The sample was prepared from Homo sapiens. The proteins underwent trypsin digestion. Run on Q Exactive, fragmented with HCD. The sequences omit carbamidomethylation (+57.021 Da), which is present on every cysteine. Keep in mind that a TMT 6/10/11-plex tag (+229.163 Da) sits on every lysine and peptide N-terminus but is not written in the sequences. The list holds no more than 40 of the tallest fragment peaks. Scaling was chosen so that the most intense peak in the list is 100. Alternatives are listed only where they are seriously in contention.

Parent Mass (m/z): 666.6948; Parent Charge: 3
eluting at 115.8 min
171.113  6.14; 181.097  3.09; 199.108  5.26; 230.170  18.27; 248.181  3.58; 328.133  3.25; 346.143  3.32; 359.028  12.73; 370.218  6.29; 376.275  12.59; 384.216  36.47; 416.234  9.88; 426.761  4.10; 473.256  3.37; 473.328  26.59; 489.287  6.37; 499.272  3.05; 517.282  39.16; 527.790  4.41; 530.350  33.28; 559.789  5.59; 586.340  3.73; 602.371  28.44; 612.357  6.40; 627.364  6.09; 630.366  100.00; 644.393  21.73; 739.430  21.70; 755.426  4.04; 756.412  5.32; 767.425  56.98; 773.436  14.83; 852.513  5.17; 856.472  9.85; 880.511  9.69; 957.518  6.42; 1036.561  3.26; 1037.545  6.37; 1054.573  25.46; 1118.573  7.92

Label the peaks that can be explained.
b4	630.37
b5	767.43
b3	517.28
b5++	384.22
y3	530.35
a4	602.37
y2	473.33
y8-CH4SO	1054.57
y4	644.39
a5	739.43
cleaved tag	230.17
y5	773.44
y1	376.28
b2	416.23
y6-CH4SO	856.47
b6	880.51
y8	1118.57
y7-CH4SO	957.52
b4-H2O	612.36
b7++	489.29
internal-PT-CO	171.11
y4-NH3	627.36
y8++	559.79
y5-NH3	756.41
internal-PT	199.11
a6	852.51
y8-CH4SO++	527.79
y5-H2O	755.43
internal-PTM(ox)	346.14
internal-PTM(ox)-H2O	328.13
internal-PT-H2O	181.10
b3-H2O	499.27

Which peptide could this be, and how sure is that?
GETIHIPTM(ox)ENGPK (prob. 0.99)

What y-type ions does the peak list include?
y1, y2, y3, y4, y5 and y8.

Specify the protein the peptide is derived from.
Branched-chain-amino-acid aminotransferase, cytosolic (BCAT1, P54687), residues 347 to 360.

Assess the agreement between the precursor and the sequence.
Calculation gives m/z 666.6959, hence an error of -1.6 ppm.

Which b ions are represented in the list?
b2, b3, b4, b5, b6 and b7.